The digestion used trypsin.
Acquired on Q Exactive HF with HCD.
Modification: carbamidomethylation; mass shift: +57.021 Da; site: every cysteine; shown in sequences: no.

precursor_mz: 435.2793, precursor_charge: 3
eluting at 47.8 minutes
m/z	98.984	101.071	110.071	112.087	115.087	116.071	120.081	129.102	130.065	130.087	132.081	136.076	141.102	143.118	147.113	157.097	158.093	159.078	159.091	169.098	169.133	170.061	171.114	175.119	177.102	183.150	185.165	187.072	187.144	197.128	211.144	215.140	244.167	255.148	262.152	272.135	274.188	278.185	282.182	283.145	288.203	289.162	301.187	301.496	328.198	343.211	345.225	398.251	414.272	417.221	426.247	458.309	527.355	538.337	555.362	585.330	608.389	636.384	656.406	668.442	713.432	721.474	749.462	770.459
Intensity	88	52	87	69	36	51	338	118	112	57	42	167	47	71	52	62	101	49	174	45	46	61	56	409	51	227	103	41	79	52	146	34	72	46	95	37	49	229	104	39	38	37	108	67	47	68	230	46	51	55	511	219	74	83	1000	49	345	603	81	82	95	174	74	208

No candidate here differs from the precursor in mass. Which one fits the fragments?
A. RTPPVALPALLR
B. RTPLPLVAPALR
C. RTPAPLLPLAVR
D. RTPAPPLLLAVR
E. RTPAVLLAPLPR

RTPAPLLPLAVR, candidate C. Ion types: b and y; matched: 2 for A, 2 for B, 11 for C, 6 for D and 2 for E.

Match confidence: 99%
Annotation: y5 = 555.36, b6 = 636.38, b4 = 426.25, y1 = 175.12, a6 = 608.39, y3 = 345.23, y5^2+ = 278.19, internal PL-CO = 183.15, y4 = 458.31, a7 = 721.47, internal PL = 211.14, internal APL = 282.18, y1-NH3 = 158.09, b5^2+ = 262.15, y5-NH3 = 538.34, y6 = 668.44, b7 = 749.46, internal AV-CO = 143.12, immonium R-NH3 = 112.09, internal AV = 171.11, y2 = 274.19, y3-NH3 = 328.20, internal PA-CO = 141.10, a4 = 398.25, internal PA = 169.10